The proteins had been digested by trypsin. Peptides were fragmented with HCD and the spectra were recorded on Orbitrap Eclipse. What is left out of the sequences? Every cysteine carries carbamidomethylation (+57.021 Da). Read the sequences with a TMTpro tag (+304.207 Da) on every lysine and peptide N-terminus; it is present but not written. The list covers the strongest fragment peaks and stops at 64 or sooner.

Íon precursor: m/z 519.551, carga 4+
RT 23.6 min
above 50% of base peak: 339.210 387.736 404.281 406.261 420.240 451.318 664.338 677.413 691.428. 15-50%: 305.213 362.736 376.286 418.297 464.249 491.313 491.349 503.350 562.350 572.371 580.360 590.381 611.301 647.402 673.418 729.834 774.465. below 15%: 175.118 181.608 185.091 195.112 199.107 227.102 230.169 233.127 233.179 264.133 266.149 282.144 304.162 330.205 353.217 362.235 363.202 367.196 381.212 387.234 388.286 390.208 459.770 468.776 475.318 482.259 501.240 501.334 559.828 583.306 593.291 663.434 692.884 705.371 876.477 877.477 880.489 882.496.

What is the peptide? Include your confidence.
VVSTPPSVTEPPEK
Estimated probability: 0.99

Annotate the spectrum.
387.736,y4^2+
677.413,y3
451.318,y1
404.281,b1
691.428,b4
339.210,y3^2+
774.465,y4
673.418,b4-H2O
580.360,y2
503.350,b2
611.301,PPSVTE internal
590.381,b3
572.371,b3-H2O
562.350,y2-H2O
305.213,intact tag
376.286,a1
692.884,y10^2+
381.212,PPSV internal
264.133,PPS-H2O internal
663.434,a4
282.144,PPS internal
330.205,y3-H2O^2+
195.112,PP internal
482.259,PPSVT internal
227.102,EP internal
199.107,TP internal
185.091,PS internal